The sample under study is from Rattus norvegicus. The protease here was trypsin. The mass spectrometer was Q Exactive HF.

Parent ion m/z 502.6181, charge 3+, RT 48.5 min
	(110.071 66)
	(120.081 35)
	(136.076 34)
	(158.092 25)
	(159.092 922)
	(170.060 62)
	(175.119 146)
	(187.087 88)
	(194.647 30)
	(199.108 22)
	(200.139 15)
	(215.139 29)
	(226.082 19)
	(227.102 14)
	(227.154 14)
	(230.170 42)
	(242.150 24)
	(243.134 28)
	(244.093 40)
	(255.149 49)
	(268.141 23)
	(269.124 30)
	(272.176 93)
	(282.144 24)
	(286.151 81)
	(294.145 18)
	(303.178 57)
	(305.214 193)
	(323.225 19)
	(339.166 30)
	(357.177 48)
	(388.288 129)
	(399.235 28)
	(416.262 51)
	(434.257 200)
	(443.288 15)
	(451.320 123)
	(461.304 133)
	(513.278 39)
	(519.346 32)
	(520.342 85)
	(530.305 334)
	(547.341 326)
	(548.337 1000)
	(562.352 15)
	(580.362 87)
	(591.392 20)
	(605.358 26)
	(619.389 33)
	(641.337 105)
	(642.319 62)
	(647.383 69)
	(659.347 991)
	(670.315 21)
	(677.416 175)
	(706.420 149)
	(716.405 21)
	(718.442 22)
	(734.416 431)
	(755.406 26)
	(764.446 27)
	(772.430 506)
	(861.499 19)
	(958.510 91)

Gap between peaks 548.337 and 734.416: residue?
With a residue mass of 186.079, tryptophan (W) matches the gap of 186.079.

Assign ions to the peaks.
{"158.092": "y1-NH3+", "159.092": "W immonium", "175.119": "y1+", "215.139": "int(IE-CO)", "226.082": "int(EN-H2O)", "242.150": "int(LQ)", "243.134": "int(IE)", "244.093": "int(EN)", "286.151": "y2-NH3+", "303.178": "y2+", "305.214": "tag ion", "339.166": "int(IEN-H2O)", "357.177": "int(IEN)", "399.235": "y3-NH3+", "416.262": "y3+", "513.278": "y4-NH3+", "520.342": "a2+", "530.305": "y4+", "548.337": "b2+", "591.392": "int(K[TMTpro]W-CO)", "619.389": "int(K[TMTpro]W)", "641.337": "y5-H2O+", "642.319": "y5-NH3+", "659.347": "y5+", "706.420": "a3+", "716.405": "b3-H2O+", "734.416": "b3+", "755.406": "y6-NH3+", "772.430": "y6+", "958.510": "y7+"}

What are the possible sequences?
1. DK[TMTpro]WIENLQR (0.99)

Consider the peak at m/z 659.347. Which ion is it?
m/z 659.347: y5+, the last 5 residues (ENLQR), charge 1+.

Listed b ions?
b2 and b3.

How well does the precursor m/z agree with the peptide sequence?
By calculation the m/z is 502.6180, which means an error of +0.1 ppm.

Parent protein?
Ras/Rap GTPase-activating protein SynGAP (Syngap1, Q9QUH6), residues 240 to 248 (other genes whose proteins hold it: 1).